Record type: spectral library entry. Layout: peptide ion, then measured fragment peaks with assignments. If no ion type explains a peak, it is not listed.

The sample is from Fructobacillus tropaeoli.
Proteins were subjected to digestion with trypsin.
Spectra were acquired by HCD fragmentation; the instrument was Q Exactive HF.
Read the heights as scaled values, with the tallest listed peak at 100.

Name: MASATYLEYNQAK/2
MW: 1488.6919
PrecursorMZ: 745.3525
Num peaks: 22
60.05 17 immonium S
74.06 15 immonium T
84.08 13 immonium K-NH3
86.10 47 immonium L/I
101.07 16 immonium Q
104.05 100 immonium M
129.10 23 y1-H2O
136.08 20 immonium Y
147.11 18 y1
159.08 18 int. AS
175.09 92 a2
201.12 14 y2-NH3
203.08 73 b2
218.15 18 y2
242.11 20 int. SAT-H2O
260.12 16 int. SAT
272.11 38 b3-H2O
290.12 34 b3
343.14 19 b4-H2O
460.25 27 y4
623.32 25 y5
752.35 19 y6
Probability: 99%